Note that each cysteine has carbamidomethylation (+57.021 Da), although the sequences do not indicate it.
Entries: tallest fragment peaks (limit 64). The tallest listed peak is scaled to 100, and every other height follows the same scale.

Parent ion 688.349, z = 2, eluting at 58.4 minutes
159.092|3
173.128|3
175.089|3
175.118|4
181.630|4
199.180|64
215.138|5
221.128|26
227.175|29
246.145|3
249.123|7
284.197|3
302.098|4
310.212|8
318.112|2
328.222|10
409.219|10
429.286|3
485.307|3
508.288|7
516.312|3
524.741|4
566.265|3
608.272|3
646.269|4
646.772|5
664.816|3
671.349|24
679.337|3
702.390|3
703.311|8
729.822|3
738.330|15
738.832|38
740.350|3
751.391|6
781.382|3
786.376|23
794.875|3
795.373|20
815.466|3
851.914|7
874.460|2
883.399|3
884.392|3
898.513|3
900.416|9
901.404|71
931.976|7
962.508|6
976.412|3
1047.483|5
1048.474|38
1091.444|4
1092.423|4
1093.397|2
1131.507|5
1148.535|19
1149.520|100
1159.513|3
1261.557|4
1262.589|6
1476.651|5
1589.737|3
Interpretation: LITFN[+0.9840]DYVSFR
Match confidence: 99%
Modified residues: deamidation on N5
Intensity explained: 64%
Bond coverage: 8 of 10
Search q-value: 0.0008
Protein's organism: Saccharomyces cerevisiae
Observed mass: 1374.683 Da
Fragment ions: y1 175.118, y3 409.219, y4 508.288, y5 671.349, y6 786.376, y7 901.404, y8 1048.474, y8++ 524.741, y9 1149.520, b2 227.175, b3 328.222, y7-H2O 883.399, y9-H2O 1131.507, b3-H2O 310.212, a2 199.180, parent-H2O++ 679.337, IT internal 215.138, TF-CO internal 221.128, TF internal 249.123

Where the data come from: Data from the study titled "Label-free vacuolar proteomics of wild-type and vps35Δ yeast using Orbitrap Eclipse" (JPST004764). The sample was taken from Saccharomyces cerevisiae. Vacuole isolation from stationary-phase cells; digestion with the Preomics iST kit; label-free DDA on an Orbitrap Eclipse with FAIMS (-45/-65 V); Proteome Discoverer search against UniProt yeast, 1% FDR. Conditions of this sample: strain: BY4741; material: isolated vacuoles; genotype: vps35 deletion; time: stationary phase. Cleaved with trypsin. Mass spectrometer Orbitrap Eclipse, fragmentation HCD.